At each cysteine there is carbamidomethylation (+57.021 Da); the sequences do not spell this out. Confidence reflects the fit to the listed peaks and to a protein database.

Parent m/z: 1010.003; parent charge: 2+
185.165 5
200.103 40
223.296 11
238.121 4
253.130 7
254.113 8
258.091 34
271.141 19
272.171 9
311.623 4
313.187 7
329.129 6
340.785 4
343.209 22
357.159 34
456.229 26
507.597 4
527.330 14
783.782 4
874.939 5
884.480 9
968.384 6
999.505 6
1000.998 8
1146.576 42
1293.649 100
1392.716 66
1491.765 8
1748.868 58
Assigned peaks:
ion	m/z
y2 +PR	272.17
y3 +A	343.21
y5 +AI	527.33
y8 +ELD	884.48
y9 +D	999.51
y10 +F	1146.58
y11 +F	1293.65
y12 +V	1392.72
y13 +V	1491.77
y15 +PC	1748.87
y15++	874.94
b2 +QA	200.10
b3 +A	271.14
b3-H2O	253.13
b3-NH3	254.11
p-H2O++	1001.00
PC internal	258.09
APC internal	329.13
PCV internal	357.16
PCVV internal	456.23
Putative peptide: QAAPCVVFFDELDAIAPR (prob. 99%)
Mods: only the fixed ones
Calculated monoisotopic mass: 2017.9931 Da
Intensity explained: 91%
Bond coverage: 11 of 17
Protein: AAA family ATPase, CDC48 subfamily (cdc48-5, A0A060HSK4)
Position in protein: 550-567

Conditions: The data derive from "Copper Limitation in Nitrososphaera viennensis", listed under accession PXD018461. Biological source: Nitrososphaera viennensis EN76. Conditions of this sample: strain: EN76; material: cells; treatment: copper limitation (TETA chelator); time: 13 days; extract: TRIzol protein extract. enzyme=trypsin. Data acquired on Q Exactive Plus. Processing: isotope clusters collapsed and converted to charge 1; other peaks left as measured.